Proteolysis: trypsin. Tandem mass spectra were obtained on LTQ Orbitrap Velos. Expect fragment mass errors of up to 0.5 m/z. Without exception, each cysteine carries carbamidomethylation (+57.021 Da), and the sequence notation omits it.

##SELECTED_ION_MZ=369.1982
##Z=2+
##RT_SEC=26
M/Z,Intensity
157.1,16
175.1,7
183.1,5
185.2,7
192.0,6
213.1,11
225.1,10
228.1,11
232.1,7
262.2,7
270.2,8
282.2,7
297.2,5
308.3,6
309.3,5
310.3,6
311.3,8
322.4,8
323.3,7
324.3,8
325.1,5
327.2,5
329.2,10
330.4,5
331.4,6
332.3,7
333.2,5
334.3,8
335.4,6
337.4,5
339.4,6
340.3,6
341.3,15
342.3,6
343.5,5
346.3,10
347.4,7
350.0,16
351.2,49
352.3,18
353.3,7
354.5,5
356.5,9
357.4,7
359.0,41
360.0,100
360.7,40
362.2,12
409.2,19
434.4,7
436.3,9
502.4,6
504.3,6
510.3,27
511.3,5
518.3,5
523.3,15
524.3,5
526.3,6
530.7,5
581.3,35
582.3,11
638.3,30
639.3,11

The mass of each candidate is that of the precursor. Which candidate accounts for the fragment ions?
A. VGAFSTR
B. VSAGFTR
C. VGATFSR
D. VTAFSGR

Answer: C

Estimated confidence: near certain, 99%
Fragment assignments: 175.1 -> y1 | 262.2 -> y2 | 409.2 -> y3 | 510.3 -> y4 | 581.3 -> y5 | 638.3 -> y6 | 157.1 -> b2 | 228.1 -> b3 | 329.2 -> b4 | 360.0 -> parent-H2O^2 | 511.3 -> y4 M+1 | 582.3 -> y5 M+1 | 639.3 -> y6 M+1